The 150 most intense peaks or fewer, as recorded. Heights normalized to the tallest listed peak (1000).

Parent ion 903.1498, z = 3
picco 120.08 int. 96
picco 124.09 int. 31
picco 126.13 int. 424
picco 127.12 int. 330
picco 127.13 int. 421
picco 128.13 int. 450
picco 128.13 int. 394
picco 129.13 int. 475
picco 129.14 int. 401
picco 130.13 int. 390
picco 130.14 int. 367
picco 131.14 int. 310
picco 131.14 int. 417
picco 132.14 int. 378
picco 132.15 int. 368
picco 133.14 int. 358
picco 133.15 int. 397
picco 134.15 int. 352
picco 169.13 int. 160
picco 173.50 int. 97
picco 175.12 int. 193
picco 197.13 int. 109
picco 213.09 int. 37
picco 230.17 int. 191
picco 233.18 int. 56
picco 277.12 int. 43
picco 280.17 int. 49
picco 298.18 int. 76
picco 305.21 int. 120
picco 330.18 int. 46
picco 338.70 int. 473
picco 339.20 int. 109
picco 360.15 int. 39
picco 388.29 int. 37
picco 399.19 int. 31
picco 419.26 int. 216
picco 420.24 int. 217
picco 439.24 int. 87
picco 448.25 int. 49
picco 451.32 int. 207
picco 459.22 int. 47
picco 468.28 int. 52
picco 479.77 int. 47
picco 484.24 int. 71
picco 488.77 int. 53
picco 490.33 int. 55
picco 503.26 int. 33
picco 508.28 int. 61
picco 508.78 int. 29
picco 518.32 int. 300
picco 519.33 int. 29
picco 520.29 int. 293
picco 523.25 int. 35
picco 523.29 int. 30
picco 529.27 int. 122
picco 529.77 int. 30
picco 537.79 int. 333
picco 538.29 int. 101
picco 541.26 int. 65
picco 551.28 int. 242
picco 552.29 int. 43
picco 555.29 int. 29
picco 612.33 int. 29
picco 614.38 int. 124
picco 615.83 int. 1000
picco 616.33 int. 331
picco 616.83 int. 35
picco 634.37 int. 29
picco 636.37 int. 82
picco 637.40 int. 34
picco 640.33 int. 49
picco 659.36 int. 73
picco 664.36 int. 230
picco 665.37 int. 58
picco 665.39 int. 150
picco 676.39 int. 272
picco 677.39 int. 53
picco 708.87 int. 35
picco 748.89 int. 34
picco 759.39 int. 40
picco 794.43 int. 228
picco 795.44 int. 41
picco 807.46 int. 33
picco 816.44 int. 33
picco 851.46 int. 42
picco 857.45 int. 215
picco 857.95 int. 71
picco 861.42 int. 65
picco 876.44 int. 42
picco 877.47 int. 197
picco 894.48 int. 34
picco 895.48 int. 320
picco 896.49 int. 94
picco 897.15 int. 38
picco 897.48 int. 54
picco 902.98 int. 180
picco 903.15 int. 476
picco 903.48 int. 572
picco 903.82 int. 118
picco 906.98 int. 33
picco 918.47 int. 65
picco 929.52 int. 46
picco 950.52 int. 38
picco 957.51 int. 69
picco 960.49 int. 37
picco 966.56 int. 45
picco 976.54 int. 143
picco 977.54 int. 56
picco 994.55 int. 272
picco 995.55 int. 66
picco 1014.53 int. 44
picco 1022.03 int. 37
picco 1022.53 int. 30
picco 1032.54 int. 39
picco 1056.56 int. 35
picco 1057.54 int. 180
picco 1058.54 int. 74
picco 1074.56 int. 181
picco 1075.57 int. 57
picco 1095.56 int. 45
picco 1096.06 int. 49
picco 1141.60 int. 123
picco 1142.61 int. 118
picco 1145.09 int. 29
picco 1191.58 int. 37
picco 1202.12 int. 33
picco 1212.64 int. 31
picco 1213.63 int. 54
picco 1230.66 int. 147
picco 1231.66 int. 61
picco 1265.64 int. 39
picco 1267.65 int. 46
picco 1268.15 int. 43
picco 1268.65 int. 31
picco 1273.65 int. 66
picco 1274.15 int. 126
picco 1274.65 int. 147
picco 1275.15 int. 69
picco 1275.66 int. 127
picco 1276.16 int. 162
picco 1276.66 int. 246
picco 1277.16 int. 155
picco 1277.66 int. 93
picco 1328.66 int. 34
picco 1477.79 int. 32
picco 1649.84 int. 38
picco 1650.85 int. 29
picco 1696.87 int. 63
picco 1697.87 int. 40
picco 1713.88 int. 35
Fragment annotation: 120.08 is Imm-F; 126.13 is tag reporter; 127.12 is tag reporter; 127.13 is tag reporter; 128.13 is tag reporter; 128.13 is tag reporter; 129.13 is tag reporter; 129.14 is tag reporter; 130.13 is tag reporter; 130.14 is tag reporter; 131.14 is tag reporter; 131.14 is tag reporter; 132.14 is tag reporter; 132.15 is tag reporter; 133.14 is tag reporter; 133.15 is tag reporter; 134.15 is tag reporter; 169.13 is internal VP-CO; 175.12 is y1; 197.13 is internal VP; 277.12 is internal FE; 280.17 is internal TVP-H2O; 298.18 is internal TVP; 305.21 is cleaved tag; 330.18 is y5-NH3++; 338.70 is y5++; 339.20 is y5++ iso1; 399.19 is internal PVSD; 419.26 is b1; 484.24 is internal PVTAD; 490.33 is a2; 503.26 is y4-NH3; 518.32 is b2; 519.33 is b2 iso1; 520.29 is y4; 529.27 is y9-NH3++; 529.77 is y9-NH3++ iso1; 537.79 is y9++; 538.29 is y9++ iso1; 541.26 is internal PVTADG; 555.29 is internal PVSDR; 615.83 is y11++; 616.33 is y11++ iso1; 616.83 is y11++ iso2; 637.40 is a3; 659.36 is y5-NH3; 665.39 is b3; 676.39 is y5; 677.39 is y5 iso1; 708.87 is y13++; 759.39 is y14++; 794.43 is b4; 795.44 is b4 iso1; 857.45 is y16++; 857.95 is y16++ iso1; 861.42 is y7-NH3; 877.47 is b5-H2O; 895.48 is b5; 896.49 is b5 iso1; 897.15 is parent-H2O+++; 897.48 is parent-H2O+++ iso1; 903.15 is parent+++; 903.48 is parent+++ iso1; 903.82 is parent+++ iso2; 906.98 is y17++; 957.51 is y18++; 960.49 is y8-NH3; 966.56 is a6; 976.54 is b6-H2O; 977.54 is b6-H2O iso1; 994.55 is b6; 995.55 is b6 iso1; 1022.03 is y19++; 1022.53 is y19++ iso1; 1056.56 is y9-H2O; 1057.54 is y9-NH3; 1058.54 is y9-NH3 iso1; 1074.56 is y9; 1075.57 is y9 iso1; 1095.56 is y20++; 1096.06 is y20++ iso1; 1145.09 is y21++; 1212.64 is y11-H2O; 1213.63 is y11-NH3; 1230.66 is y11; 1231.66 is y11 iso1; 1328.66 is y12-NH3; 1477.79 is b11; 1696.87 is y16-NH3; 1697.87 is y16-NH3 iso1; 1713.88 is y16
Interpretation: [TMTpro]-NVFETVPVTADGVPVSDRPFTR
Probability correct: 0.99
Modifications: a TMTpro tag on the N-terminus; Error: -1.0 ppm; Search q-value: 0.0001; Observed mass: 2706.428 Da; Order not shown by the fragments: P7-V8, A10-D11, G12-V13, P14-D17, P19-T21
Probable second peptide in the scan: [TMTpro]-DMIPDLSDYK[TMTpro]/2 at m/z 902.99, with 451.32 is y1; 551.28 is b2; 614.38 is y2; 664.36 is b3; 816.44 is y4; 876.44 is b5; 929.52 is y5; 1141.60 is y7; 1191.58 is b8

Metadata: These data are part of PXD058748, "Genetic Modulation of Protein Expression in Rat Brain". The origin of the sample is Rattus norvegicus. The digestion used trypsin. These are HCD spectra acquired on Orbitrap Fusion.